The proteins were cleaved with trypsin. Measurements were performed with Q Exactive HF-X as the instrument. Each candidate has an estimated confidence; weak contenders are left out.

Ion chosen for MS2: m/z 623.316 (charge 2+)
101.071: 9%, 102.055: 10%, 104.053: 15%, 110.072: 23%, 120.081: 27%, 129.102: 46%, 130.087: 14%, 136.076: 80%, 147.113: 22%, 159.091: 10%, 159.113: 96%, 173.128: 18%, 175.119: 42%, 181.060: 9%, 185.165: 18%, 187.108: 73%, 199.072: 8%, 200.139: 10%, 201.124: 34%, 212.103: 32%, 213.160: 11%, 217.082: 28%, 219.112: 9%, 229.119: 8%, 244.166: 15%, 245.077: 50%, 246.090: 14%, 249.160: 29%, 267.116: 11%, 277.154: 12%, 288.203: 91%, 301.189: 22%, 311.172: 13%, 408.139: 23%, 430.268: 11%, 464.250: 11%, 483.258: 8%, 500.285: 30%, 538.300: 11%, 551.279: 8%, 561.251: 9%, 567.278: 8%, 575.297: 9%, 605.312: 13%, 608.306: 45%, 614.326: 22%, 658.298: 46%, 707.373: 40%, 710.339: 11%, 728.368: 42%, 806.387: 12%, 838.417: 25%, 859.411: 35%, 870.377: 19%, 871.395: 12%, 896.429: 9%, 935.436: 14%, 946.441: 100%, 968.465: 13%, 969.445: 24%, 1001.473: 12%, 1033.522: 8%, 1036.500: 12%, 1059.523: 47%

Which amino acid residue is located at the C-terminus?
Arginine (R)

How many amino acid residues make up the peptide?
It has 11 residues.

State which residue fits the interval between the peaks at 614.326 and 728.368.
The distance between the peaks is 114.042, which fits the residue mass of asparagine (N), 114.043.

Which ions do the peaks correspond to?
y1 175.119; y2 288.203; y4 500.285; y5 614.326; y6 728.368; y7 859.411; y8 946.441; y9 1059.523; b2 187.108; y4-NH3 483.258; a2 159.113; immonium M 104.053

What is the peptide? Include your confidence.
SVLSMNNPDIR (0.99)

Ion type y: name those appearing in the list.
y1, y2, y4, y5, y6, y7, y8 and y9.

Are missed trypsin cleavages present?
No missed sites.